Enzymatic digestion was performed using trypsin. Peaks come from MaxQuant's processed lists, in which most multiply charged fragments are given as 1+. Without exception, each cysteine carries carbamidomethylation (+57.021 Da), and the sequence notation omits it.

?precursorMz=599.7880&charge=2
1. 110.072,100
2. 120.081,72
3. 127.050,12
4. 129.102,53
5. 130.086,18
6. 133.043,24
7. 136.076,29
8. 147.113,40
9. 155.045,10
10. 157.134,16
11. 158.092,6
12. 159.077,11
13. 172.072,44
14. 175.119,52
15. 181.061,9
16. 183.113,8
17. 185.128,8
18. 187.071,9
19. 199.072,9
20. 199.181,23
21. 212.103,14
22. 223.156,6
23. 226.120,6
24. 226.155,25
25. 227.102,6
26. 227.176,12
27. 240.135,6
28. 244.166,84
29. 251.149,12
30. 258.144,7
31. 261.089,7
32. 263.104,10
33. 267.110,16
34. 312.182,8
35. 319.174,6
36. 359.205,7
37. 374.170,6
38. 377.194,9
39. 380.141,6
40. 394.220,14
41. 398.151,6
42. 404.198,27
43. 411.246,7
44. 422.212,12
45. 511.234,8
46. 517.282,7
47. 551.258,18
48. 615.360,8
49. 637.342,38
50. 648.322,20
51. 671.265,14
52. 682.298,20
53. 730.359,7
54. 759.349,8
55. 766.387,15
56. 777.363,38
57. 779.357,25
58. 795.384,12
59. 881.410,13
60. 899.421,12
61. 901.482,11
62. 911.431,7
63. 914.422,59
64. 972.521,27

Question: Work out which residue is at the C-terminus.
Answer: Lysine [K].

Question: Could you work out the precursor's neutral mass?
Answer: Mass (neutral) 1197.561 Da, computed as (m/z − 1.00728) × 2.

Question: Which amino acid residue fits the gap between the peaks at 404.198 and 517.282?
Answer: The gap is 113.084, which matches leucine or isoleucine (L/I), residue mass 113.084.

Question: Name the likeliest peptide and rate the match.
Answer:
1. GNLHEMLCPK: near certain

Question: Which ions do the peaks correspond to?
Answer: y1 = 147.113 | y2 = 244.166 | y3 = 404.198 | y4 = 517.282 | y5 = 648.322 | y6 = 777.363 | y7 = 914.422 | b2 = 172.072 | b4 = 422.212 | b5 = 551.258 | b6 = 682.298 | b7 = 795.384 | y1-H2O = 129.102 | y1-NH3 = 130.086 | y2-H2O = 226.155 | y6-H2O = 759.349 | b2-NH3 = 155.045 | a4 = 394.220 | internal LH-CO = 223.156 | internal LH = 251.149 | internal EM = 261.089 | internal HE = 267.110 | internal HEM-H2O = 380.141 | internal HEM = 398.151 | internal LHEM = 511.234 | imm(H) = 110.072 | imm(C(cam)) = 133.043

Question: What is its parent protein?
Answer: AN1-type zinc finger protein 1-like (LOC118269143, A0A9R0D4L7, Spodoptera frugiperda), residues 73 to 82.

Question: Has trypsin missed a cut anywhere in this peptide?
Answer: No missed sites.